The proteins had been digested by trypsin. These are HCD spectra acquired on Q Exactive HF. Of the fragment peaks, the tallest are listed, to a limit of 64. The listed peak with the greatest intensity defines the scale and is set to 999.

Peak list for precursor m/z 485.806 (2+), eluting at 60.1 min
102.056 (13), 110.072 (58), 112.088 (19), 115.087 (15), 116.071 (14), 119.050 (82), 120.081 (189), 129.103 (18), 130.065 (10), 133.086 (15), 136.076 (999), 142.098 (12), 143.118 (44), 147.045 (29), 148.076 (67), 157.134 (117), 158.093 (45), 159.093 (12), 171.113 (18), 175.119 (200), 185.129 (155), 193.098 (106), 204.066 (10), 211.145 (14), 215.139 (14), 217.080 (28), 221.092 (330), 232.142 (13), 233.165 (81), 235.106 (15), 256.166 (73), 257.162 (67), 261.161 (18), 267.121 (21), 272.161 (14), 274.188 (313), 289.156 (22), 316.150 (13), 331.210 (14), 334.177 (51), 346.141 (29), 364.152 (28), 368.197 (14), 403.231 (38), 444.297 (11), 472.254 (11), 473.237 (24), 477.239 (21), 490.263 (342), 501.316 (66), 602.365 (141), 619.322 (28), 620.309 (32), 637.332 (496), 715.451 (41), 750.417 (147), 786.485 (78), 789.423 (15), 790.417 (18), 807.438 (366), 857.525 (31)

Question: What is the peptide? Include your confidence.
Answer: LAALTGLVGR (0.99)

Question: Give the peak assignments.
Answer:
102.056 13 unassigned
110.072 58 unassigned
112.088 19 R-NH3 immonium
115.087 15 unassigned
116.071 14 unassigned
119.050 82 unassigned
120.081 189 unassigned
129.103 18 unassigned
130.065 10 unassigned
133.086 15 unassigned
136.076 999 unassigned
142.098 12 unassigned
143.118 44 unassigned
147.045 29 unassigned
148.076 67 unassigned
157.134 117 a2
158.093 45 y1-NH3
159.093 12 unassigned
171.113 18 unassigned
175.119 200 y1
185.129 155 b2
193.098 106 unassigned
204.066 10 unassigned
211.145 14 unassigned
215.139 14 unassigned
217.080 28 unassigned
221.092 330 unassigned
232.142 13 y2
233.165 81 unassigned
235.106 15 unassigned
256.166 73 b3
257.162 67 unassigned
261.161 18 unassigned
267.121 21 unassigned
272.161 14 unassigned
274.188 313 unassigned
289.156 22 unassigned
316.150 13 unassigned
331.210 14 y3
334.177 51 unassigned
346.141 29 unassigned
364.152 28 unassigned
368.197 14 unassigned
403.231 38 unassigned
444.297 11 y4
472.254 11 unassigned
473.237 24 unassigned
477.239 21 unassigned
490.263 342 unassigned
501.316 66 y5
602.365 141 y6
619.322 28 unassigned
620.309 32 unassigned
637.332 496 unassigned
715.451 41 y7
750.417 147 unassigned
786.485 78 y8
789.423 15 unassigned
790.417 18 unassigned
807.438 366 unassigned
857.525 31 y9

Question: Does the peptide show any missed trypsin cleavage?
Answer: Zero missed sites.